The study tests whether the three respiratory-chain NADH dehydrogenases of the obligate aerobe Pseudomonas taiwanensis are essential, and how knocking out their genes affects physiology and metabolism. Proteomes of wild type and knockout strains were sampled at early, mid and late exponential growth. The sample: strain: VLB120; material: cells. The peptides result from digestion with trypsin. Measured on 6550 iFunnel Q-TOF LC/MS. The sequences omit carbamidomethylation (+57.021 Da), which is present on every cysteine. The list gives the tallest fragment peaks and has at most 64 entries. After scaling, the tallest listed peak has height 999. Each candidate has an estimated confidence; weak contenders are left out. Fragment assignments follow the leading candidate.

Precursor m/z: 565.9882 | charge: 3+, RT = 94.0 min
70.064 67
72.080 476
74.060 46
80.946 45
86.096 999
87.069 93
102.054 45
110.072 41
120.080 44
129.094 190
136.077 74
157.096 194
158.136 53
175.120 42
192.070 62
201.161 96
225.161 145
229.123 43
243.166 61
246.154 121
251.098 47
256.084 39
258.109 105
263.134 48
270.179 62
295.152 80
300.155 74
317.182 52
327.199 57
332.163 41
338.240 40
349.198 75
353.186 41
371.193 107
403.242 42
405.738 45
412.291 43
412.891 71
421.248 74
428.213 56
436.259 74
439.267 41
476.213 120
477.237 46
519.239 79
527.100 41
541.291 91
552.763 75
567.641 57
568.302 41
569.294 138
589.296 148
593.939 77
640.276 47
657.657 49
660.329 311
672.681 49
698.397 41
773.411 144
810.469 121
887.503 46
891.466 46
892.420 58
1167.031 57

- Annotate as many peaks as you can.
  {"175.120": "y1 +R", "246.154": "y2 +A", "476.213": "y4 +DD", "589.296": "y5 +I", "295.152": "y5 2+", "660.329": "y6 +A", "773.411": "y7 +L", "157.096": "b2 +GV", "270.179": "b3 +L", "327.199": "b4 +G", "810.469": "b8", "258.109": "internal-EQ", "300.155": "internal-GLE", "371.193": "internal-LEQ", "428.213": "internal-GLEQ", "72.080": "imm V", "86.096": "imm L/I", "102.054": "imm E"}

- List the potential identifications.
  GVLGLEQLLLAIDDAR
How sure: 0.99
Other possibilities: none

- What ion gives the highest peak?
  The annotation at m/z 86.096 is imm L/I, which stands for the immonium ion of leucine or isoleucine.

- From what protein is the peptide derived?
  Bifunctional protein HldE (hldE, A0A7L9GKJ0), residues 320 to 335.